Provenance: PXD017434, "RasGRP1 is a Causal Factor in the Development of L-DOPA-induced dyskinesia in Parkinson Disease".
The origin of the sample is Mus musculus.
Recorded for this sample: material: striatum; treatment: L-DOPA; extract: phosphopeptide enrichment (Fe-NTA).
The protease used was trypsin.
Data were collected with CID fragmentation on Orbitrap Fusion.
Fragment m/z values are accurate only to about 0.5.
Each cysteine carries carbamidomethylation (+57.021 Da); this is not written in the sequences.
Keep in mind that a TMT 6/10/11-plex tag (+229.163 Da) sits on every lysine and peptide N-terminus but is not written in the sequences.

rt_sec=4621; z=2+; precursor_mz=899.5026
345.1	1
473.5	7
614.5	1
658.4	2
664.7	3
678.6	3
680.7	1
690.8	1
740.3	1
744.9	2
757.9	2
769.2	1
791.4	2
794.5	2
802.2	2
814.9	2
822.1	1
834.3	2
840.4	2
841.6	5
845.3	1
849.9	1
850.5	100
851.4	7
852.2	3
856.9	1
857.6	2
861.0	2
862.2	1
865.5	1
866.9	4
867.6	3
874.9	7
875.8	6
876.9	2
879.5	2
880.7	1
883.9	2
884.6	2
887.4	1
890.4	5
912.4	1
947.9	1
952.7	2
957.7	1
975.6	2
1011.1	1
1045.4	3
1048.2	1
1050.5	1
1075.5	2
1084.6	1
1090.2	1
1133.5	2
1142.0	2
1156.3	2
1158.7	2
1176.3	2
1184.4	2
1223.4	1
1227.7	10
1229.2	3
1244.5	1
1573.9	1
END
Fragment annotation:
473.5: y2
1045.4: b5
1227.7: b7-H3PO4
850.5: p-H3PO4^2
890.4: p-H2O^2
Interpretation: DVDKELS(+79.97)PK, 90%
Modifications: phosphorylation on S7; Molecular formula: C68[13C]12H136N14[15N]3O26P; Bond coverage: 2 of 8; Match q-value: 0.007; Organism: Mus musculus; Order taken from the database: D1-E5, L6-S7, P8-K9